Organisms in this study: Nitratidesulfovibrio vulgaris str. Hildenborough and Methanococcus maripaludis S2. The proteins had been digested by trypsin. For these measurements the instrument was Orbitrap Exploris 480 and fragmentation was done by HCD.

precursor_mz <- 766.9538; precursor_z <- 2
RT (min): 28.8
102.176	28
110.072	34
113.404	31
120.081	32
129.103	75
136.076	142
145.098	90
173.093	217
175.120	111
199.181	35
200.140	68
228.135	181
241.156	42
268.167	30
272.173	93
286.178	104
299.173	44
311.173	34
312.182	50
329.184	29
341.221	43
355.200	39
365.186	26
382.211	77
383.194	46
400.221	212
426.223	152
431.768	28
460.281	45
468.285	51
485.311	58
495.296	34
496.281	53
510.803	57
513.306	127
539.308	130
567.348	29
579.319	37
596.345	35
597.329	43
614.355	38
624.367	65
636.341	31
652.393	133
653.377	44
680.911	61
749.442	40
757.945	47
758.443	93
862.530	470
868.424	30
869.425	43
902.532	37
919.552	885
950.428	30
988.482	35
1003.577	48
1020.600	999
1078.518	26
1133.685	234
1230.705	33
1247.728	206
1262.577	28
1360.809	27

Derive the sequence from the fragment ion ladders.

The neutral mass is 1531.893 Da for the 2+ precursor at m/z 766.9538.

y series, C-terminal end first, starting from the mass of water plus a proton (19.018):
y1 175.120: +156.102 = R
y2 312.182: +137.062 = H
y3 426.223: +114.041 = N
y4 539.308: +113.085 = L/I
y5 652.393: +113.085 = L/I
y7 862.530: +210.137 = a gap that may be L/I + P (this step gives no order)
y8 919.552: +57.022 = G
y9 1020.600: +101.048 = T
y10 1133.685: +113.085 = L/I
y11 1247.728: +114.043 = N
y12 1360.809: +113.081 = L/I
Interval from the last y ion to the full peptide (MH+): 172.09 = a gap that may be A + T (this step gives no order)

b ions, from the N-terminus, starting at a proton (1.007):
b2 173.093: +172.086 = a gap that may be A + T (this step gives no order)
b3 286.178: +113.085 = L/I
b4 400.221: +114.043 = N
b5 513.306: +113.085 = L/I
b6 614.355: +101.049 = T

Putting the steps together: <gap 172.086>LNLTG<gap 210.137>LLNHR. This is not a full sequence. Any L could be I.

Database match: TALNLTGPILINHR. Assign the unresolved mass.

Gap 172.086 -> TA (172.085)
Gap 210.137 -> PI (210.137)
Peptide mass: 1531.883 Da (calculated).

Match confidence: 0.99
Peaks accounted for: immonium H 110.072 | a(2) 145.098 | b(2) 173.093 | y(1) 175.120 | int LN-28 200.140 | int LN 228.135 | b(3)-18 268.167 | b(3) 286.178 | int ALN 299.173 | int NLT-18 311.173 | y(2) 312.182 | int NLT 329.184 | int LNL 341.221 | b(4)-18 382.211 | b(4)-17 383.194 | b(4) 400.221 | y(3) 426.223 | y(7)^2 431.768 | y(8)^2 460.281 | a(5) 485.311 | b(5)-18 495.296 | b(5)-17 496.281 | y(9)^2 510.803 | b(5) 513.306 | y(4) 539.308 | y(10)^2 567.348 | b(6)-18 596.345 | b(6)-17 597.329 | b(6) 614.355 | y(11)^2 624.367 | y(5) 652.393 | y(12)^2 680.911 | prec-18^2 757.945 | prec-17^2 758.443 | y(7) 862.530 | y(8)-17 902.532 | y(8) 919.552 | y(9)-17 1003.577 | y(9) 1020.600 | y(10) 1133.685 | y(11)-17 1230.705 | y(11) 1247.728 | y(12) 1360.809